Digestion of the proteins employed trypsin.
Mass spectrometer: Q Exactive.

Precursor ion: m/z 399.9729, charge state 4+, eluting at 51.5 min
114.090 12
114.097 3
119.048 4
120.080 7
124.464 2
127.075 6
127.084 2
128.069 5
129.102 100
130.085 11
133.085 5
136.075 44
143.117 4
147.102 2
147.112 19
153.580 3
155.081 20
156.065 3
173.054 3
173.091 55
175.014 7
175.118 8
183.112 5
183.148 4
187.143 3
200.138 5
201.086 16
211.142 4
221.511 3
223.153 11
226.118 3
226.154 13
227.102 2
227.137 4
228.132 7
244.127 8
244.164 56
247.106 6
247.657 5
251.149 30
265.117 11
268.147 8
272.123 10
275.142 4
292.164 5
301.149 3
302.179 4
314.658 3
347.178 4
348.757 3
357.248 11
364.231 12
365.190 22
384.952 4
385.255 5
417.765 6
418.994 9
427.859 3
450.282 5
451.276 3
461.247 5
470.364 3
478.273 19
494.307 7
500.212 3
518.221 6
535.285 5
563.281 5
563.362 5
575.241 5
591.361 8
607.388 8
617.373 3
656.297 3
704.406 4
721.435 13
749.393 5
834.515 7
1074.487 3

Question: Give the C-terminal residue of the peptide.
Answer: Lysine, written K.

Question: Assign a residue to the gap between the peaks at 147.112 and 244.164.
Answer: A residue mass of 97.053, that of proline (P), matches the observed gap of 97.052.

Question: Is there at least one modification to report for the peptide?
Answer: Modifications to report: none.

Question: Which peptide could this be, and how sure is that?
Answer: AEYKDGVLNLHLPK, confident, 99%

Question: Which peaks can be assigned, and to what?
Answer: 129.102 y1-H2O, 130.085 y1-NH3, 136.075 immonium Y, 147.112 y1, 173.091 a2, 201.086 b2, 226.154 y2-H2O, 227.137 y2-NH3, 244.164 y2, 247.657 y4(2+), 272.123 internal DGV, 301.149 internal KDG, 357.248 y3, 364.231 internal LHL, 365.190 internal NLH, 417.765 y7(2+), 478.273 internal LNLH, 494.307 y4, 607.388 y5, 617.373 y11(2+), 704.406 y6-NH3, 721.435 y6, 834.515 y7

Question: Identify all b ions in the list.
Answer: b2.

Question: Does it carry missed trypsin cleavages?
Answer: 1 missed: after K4.

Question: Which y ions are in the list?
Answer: y1, y2, y3, y4, y5, y6, y7 and y11.

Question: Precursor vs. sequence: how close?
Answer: The theoretical m/z is 399.9741, which gives an error of -2.9 ppm.